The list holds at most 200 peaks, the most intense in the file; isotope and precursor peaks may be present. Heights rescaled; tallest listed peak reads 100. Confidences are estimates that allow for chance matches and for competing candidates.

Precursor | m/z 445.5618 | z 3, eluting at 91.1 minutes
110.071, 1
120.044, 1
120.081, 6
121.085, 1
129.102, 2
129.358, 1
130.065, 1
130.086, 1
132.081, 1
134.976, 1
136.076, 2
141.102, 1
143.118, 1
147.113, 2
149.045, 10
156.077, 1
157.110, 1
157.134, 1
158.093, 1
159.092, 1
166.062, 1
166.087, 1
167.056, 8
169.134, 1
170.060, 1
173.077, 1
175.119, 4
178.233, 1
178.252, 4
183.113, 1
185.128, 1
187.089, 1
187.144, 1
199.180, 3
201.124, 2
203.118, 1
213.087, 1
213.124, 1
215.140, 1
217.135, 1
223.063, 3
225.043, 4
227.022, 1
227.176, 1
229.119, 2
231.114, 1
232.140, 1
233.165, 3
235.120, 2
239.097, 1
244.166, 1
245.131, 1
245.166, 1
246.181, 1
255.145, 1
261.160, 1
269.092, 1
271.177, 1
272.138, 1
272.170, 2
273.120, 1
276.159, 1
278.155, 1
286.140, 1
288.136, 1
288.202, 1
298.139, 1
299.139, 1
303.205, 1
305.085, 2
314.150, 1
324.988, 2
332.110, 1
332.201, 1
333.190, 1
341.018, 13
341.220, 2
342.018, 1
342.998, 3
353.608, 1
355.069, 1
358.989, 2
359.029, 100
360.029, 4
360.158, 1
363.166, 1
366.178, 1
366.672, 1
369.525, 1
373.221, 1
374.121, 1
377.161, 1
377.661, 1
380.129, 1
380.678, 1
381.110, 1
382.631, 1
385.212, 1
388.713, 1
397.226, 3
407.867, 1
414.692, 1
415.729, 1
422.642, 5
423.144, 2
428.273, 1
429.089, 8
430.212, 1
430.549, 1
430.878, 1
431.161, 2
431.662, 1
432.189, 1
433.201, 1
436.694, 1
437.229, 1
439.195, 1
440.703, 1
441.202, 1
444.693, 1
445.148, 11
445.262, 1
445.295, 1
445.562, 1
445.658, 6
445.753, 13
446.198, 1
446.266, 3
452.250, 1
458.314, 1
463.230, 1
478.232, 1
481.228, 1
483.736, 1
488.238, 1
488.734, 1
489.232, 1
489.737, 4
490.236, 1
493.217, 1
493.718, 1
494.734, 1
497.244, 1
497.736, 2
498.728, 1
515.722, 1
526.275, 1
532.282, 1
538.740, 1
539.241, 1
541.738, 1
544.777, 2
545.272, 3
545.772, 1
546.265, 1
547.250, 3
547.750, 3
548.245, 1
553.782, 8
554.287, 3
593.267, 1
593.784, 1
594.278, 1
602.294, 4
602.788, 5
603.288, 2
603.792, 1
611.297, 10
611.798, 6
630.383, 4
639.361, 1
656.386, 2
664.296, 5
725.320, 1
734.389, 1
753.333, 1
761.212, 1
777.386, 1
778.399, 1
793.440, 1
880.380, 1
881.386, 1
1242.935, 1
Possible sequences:
* LDLLMEIQPPK plus a calcium ion in place of two protons (+37.947 Da), site not determined (prob. 90%)
Neutral mass: 1333.664 Da
Identified fragments: y1 +K (147.113), y2 +P (244.166), y3 +P (341.220), y7^2 (440.703), y8^2 +L (497.244), y9^2 +L (553.782), y9^3 (369.525), y10^2 +D (611.297), y10^3 (407.867), b2 +LD (229.119), y1-18 (129.102), y1-17 (130.086), y4-17 (452.250), y6-18^2 (366.178), y7-17^2 (432.189), y8-18^2 (488.238), y8-17^2 (488.734), y9-18^2 (544.777), y9-17^2 (545.272), y10-18^2 (602.294), y10-17^2 (602.788), a2 (201.124), p^3 (445.562), y2 M+1 (245.166), y8-17^2 M+1 (489.232), y9-17^2 M+1 (545.772), y9^2 M+1 (554.287), y10-17^2 M+1 (603.288), y10-17^2 M+2 (603.792), y10^2 M+1 (611.798)

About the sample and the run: The sample under study is from Moorella thermoacetica ATCC 39073. Recorded for this sample: strain: ATCC 39073. The proteins underwent trypsin digestion. Data were collected with HCD fragmentation on Orbitrap Fusion Lumos.